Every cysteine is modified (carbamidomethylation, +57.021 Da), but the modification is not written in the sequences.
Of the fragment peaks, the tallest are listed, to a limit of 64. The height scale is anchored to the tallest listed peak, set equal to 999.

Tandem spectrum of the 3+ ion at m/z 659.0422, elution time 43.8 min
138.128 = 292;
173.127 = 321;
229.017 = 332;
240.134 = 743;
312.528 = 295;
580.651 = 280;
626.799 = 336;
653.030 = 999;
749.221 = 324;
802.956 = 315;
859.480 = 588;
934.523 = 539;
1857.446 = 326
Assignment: EKIETKPSKPDYLVTVK [about even, 60%]; anything else [about even, 40%]
Identified fragments: 934.523 -> y8 | 802.956 -> y14++ | 859.480 -> y15++ | 240.134 -> b2-H2O | 653.030 -> parent-H2O+++

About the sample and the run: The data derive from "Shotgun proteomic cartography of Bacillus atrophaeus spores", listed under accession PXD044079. Species of origin: Bacillus atrophaeus ATCC 9372. Sample conditions: strain: ATCC 9372; material: spores; extract: SDS-PAGE single band, trypsin digest. Digested with trypsin. What were the spectra measured on? Q Exactive HF.